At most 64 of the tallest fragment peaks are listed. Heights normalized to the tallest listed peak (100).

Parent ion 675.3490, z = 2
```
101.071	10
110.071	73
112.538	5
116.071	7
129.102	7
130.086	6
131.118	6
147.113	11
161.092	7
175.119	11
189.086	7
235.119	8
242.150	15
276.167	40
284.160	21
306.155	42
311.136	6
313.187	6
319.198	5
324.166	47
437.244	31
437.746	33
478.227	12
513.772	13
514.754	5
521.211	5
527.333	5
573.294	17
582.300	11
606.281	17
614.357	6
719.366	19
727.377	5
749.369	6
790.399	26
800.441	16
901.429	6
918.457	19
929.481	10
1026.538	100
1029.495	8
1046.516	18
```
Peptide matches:
- SVHPEWSPAAIR (confidence 99%)
PTMs: none
Formula: C61H92N18O17
Bond coverage: 7 of 11
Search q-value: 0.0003
Fragment ions: 110.07 = Imm-H, 175.12 = y1, 235.12 = internal-HP, 306.16 = b3-18, 324.17 = b3, 513.77 = y9^2, 527.33 = y5, 573.29 = y10-18^2, 582.30 = y10^2, 614.36 = y6, 800.44 = y7, 929.48 = y8, 1026.54 = y9

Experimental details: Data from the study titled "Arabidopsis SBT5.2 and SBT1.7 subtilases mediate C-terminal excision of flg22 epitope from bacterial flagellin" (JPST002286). The digest was prepared with trypsin. Fragment spectra were generated by HCD and measured on Q Exactive.